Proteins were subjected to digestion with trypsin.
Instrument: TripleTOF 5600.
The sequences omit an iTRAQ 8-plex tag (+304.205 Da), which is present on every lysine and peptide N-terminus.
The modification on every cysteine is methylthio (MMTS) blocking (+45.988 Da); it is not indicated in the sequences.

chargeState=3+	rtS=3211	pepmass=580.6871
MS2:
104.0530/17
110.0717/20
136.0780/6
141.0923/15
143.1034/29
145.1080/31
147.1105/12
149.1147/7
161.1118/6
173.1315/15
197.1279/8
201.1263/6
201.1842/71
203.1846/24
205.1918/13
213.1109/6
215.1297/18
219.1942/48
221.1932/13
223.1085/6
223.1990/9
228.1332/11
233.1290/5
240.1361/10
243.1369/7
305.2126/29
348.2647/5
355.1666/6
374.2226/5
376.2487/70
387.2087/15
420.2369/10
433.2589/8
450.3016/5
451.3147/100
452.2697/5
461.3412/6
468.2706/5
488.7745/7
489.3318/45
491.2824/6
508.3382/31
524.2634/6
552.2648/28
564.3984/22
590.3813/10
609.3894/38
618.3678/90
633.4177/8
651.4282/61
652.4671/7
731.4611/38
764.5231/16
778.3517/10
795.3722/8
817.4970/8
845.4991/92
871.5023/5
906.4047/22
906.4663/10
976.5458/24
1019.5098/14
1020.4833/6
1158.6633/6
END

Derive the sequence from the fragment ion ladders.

With m/z 580.6871 and charge 3+, the precursor has a neutral mass of 1739.039 Da.

We read the y series from the C-terminus, starting from water plus a proton (19.018):
y1 451.3147: +432.2969 = K(+304.21)
y2 564.3984: +113.0837 = L/I
y3 651.4282: +87.0298 = S
y4 764.5231: +113.0949 = L/I
Remainder from the last y ion to MH+: 975.52 = a stretch that the mass alone does not identify

b series read N-terminus first; origin at a proton (1.007):
b1 376.2487: +375.2414 = A with the terminal +304.21
b2 489.3318: +113.0831 = L/I
b3 618.3678: +129.0360 = E
b4 731.4611: +113.0933 = L/I
b5 845.4991: +114.0380 = N
b6 976.5458: +131.0467 = M

ALELNMLSLK, calculated mass 1739.048 Da, is the peptide that was matched. The masses do not tell L from I, so that choice is not read from the ladders.

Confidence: firm
Peak assignments:
immonium M: 104.0530
LN internal: 228.1332
cleaved tag: 305.2126
b1: 376.2487
y1: 451.3147
a2: 461.3412
b2: 489.3318
y2: 564.3984
a3: 590.3813
b3: 618.3678
y3-H2O: 633.4177
y3: 651.4282
b4: 731.4611
y4: 764.5231
b5: 845.4991
b6: 976.5458
b8-H2O: 1158.6633